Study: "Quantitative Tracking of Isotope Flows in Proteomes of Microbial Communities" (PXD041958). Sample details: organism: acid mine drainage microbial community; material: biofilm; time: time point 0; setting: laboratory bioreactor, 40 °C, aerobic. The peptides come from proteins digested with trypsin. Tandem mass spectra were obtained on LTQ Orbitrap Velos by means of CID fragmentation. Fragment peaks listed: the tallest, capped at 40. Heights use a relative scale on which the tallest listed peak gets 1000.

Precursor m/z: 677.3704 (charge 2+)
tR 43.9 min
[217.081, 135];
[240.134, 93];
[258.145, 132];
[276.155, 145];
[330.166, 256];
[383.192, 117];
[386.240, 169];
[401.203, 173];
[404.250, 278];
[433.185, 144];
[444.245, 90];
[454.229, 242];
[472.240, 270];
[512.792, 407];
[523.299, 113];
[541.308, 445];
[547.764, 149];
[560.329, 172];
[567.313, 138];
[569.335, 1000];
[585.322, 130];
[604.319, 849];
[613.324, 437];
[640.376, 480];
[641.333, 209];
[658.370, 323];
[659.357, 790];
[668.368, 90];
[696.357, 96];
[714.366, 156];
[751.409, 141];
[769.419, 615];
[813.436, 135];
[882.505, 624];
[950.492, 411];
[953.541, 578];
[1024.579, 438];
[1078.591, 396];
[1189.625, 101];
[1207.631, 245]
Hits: {"SEIAALEVHKEK": "high"}
Chemical formula: C59H100N16O20; Calculated mass: 1352.7300 Da; Precursor error: -2.8 ppm; Intensity explained: 82%; Backbone bonds with an ion: 10 of 11
Peak annotations: 276.155 is y2, 404.250 is y3, 541.308 is y4, 640.376 is y5, 769.419 is y6, 882.505 is y7, 953.541 is y8, 1024.579 is y9, 512.792 is y9^2+, 569.335 is y10^2+, 217.081 is b2, 330.166 is b3, 401.203 is b4, 472.240 is b5, 585.322 is b6, 714.366 is b7, 813.436 is b8, 950.492 is b9, 1078.591 is b10, 1207.631 is b11, 604.319 is b11^2+, 258.145 is y2-H2O, 386.240 is y3-H2O, 523.299 is y4-H2O, 751.409 is y6-H2O, 560.329 is y10-H2O^2+, 383.192 is b4-H2O, 454.229 is b5-H2O, 567.313 is b6-H2O, 696.357 is b7-H2O, 1189.625 is b11-H2O, 444.245 is a5, 668.368 is precursor-H2O^2+